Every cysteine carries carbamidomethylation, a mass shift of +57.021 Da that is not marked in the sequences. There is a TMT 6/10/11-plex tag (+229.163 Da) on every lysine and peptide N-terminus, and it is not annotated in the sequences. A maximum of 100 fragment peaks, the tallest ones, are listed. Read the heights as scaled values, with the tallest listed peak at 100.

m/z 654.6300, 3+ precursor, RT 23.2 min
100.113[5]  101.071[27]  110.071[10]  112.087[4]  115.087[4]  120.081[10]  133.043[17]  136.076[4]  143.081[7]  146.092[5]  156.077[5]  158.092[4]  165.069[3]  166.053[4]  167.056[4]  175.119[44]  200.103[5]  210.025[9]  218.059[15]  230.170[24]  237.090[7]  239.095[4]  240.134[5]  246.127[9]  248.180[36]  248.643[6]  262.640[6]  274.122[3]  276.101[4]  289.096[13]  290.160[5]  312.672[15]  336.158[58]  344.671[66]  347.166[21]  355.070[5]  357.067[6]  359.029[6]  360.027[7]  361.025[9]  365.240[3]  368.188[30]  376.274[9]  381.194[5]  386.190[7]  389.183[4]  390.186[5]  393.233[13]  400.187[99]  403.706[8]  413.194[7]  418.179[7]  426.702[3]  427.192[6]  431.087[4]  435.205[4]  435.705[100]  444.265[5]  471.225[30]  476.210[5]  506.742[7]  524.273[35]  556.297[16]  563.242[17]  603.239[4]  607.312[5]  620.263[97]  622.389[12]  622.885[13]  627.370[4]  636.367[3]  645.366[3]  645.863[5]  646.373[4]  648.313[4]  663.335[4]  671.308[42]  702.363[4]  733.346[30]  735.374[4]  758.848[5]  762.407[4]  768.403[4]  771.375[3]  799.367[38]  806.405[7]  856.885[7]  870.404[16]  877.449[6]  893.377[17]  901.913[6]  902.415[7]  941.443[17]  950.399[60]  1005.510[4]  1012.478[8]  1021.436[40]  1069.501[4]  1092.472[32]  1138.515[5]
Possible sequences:
  YMM(ox)QAAAGCIGSEGDR (very strong, 99%)
Elemental formula: C76[13C]4H129N22[15N]O28S3
Mass error: +1.9 ppm
Species: Oceanidesulfovibrio marinus
Precursor neutral mass: 1960.868 Da
Order taken from the database: G14-D15
Interpreted peaks:
* 101.071 = imm Q
* 112.087 = imm R-NH3
* 133.043 = imm C(cam)
* 136.076 = imm Y
* 158.092 = y1-NH3
* 175.119 = y1
* 200.103 = int(AAG)
* 230.170 = whole tag
* 289.096 = int(AGC)
* 347.166 = y3
* 365.240 = a1
* 393.233 = b1
* 476.210 = y4
* 524.273 = b2
* 563.242 = y5
* 603.239 = y6-NH3
* 607.312 = b3-CH4SO
* 620.263 = y6
* 671.308 = b3
* 733.346 = y7
* 771.375 = a4
* 799.367 = b4
* 806.405 = b5-CH4SO
* 870.404 = b5
* 877.449 = b6-CH4SO
* 893.377 = y8
* 941.443 = b6
* 950.399 = y9
* 1012.478 = b7
* 1021.436 = y10
* 1069.501 = b8
* 1092.472 = y11

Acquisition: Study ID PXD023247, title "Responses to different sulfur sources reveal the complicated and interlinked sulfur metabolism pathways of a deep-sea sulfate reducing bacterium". Biological source: Oceanidesulfovibrio marinus. Digestion enzyme: trypsin. The instrument in this experiment was Q Exactive Plus; ions were fragmented by HCD.